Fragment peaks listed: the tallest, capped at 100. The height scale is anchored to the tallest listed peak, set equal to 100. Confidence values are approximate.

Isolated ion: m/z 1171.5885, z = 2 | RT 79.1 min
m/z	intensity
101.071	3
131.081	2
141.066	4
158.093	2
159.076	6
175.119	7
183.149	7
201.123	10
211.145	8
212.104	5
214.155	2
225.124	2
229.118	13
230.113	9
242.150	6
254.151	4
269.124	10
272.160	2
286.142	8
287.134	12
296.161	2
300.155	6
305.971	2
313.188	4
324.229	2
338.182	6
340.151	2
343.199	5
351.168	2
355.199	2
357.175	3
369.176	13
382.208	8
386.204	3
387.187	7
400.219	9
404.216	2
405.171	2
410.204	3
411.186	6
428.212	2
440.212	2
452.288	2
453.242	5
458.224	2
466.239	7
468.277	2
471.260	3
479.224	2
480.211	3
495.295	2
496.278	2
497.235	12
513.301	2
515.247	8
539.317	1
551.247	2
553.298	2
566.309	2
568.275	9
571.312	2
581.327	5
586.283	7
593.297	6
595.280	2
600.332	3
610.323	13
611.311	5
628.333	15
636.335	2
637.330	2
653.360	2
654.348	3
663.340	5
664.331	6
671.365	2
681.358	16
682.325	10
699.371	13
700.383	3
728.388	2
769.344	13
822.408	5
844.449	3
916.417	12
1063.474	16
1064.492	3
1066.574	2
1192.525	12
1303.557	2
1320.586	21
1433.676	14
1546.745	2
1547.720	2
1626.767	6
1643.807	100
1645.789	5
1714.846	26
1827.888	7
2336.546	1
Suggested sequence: DLGTQLAPIIQEFFSSEQYR
Chance of being right: 0.99
Also possible: n/a
Chemical formula: C106H160N26O34 | Monoisotopic mass: 2341.1590 Da | Precursor error: +1.5 ppm | Bond coverage: 17 of 19 | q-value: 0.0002 | From protein: 3-hydroxyanthranilate 3,4-dioxygenase (HAAO, P46952) | Observed mass: 2341.162 Da | Order not fixed by the main ion series: D1-L2
Ion assignments: {"101.071": "imm. Q", "131.081": "GT-CO internal", "141.066": "GT-H2O internal", "158.093": "y1-NH3", "159.076": "GT internal", "175.119": "y1", "183.149": "PI-CO internal", "201.123": "a2", "211.145": "PI internal", "212.104": "TQ-H2O internal", "214.155": "QL-CO internal", "229.118": "b2", "230.113": "TQ internal", "242.150": "QL internal", "254.151": "LGT-H2O internal", "269.124": "GTQ-H2O internal", "272.160": "LGT internal", "286.142": "b3", "287.134": "GTQ internal", "313.188": "QLA internal", "324.229": "PII internal", "338.182": "y2", "343.199": "TQL internal", "369.176": "b4-H2O", "387.187": "b4", "400.219": "LGTQ internal", "452.288": "PIIQ internal", "466.239": "y3", "497.235": "b5-H2O", "515.247": "b5", "581.327": "PIIQE internal", "595.280": "y4", "600.332": "a6", "610.323": "b6-H2O", "628.333": "b6", "681.358": "b7-H2O", "699.371": "b7", "769.344": "y6", "822.408": "y13 2+", "916.417": "y7", "1063.474": "y8", "1192.525": "y9", "1303.557": "y10-NH3", "1320.586": "y10", "1433.676": "y11", "1546.745": "y12", "1626.767": "y13-NH3", "1643.807": "y13", "1714.846": "y14"}

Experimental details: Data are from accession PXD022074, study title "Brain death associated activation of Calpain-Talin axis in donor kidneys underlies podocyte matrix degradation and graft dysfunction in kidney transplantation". Organism of origin: Homo sapiens. Sample conditions: run type: fraction series; material: kidney cortex biopsy, pooled; fraction: gel slice 17. Digest: trypsin. What were the spectra measured on? Q Exactive HF.